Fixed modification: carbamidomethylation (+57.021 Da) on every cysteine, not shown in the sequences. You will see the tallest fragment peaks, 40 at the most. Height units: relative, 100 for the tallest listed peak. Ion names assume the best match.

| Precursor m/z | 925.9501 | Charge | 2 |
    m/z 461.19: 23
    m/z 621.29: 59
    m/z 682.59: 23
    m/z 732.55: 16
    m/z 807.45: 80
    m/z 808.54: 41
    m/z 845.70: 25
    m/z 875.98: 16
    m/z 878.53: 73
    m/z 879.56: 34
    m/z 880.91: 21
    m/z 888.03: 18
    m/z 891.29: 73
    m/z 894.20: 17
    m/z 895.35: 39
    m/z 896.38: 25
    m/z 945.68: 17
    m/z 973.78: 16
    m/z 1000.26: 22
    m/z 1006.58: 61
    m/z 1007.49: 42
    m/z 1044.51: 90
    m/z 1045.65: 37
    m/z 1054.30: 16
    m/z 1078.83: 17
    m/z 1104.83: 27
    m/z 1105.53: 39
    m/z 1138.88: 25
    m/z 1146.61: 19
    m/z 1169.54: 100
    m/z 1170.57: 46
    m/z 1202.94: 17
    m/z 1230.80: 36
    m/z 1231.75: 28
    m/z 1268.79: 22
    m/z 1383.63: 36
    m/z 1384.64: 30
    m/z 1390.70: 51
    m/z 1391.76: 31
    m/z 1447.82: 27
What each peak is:
461.19: y4
621.29: y5
807.45: y6
878.53: y7
1006.58: y8
1169.54: y9
1268.79: y10
1383.63: y11
682.59: b7
845.70: b8
973.78: b9
1044.51: b10
1230.80: b11
1390.70: b12
1447.82: b13
945.68: a9
808.54: y6 iso1
879.56: y7 iso1
1007.49: y8 iso1
1045.65: b10 iso1
1170.57: y9 iso1
1231.75: b11 iso1
1384.64: y11 iso1
1391.76: b12 iso1
Candidate peptides:
1. GVVVIDVYQAWCGPCK, firm, 99%
PTMs: only the fixed ones; Formula: C83H127N21O23S2; Theoretical neutral mass: 1849.8855 Da; Bond coverage: 9 of 15; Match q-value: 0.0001; Taxon: Gallus gallus; Precursor neutral mass: 1849.886 Da; Residues whose order the peaks leave open: G1-I5, P14-K16

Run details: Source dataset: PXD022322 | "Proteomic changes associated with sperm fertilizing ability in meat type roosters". This one is from Gallus gallus. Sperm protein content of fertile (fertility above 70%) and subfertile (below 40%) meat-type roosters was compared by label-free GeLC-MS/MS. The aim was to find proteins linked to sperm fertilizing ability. Experimental condition: material: spermatozoa. Peptides were produced with trypsin as the protease. Analysis was carried out on LTQ Orbitrap Velos. Fragment masses are of low resolution, good to about 0.5 m/z.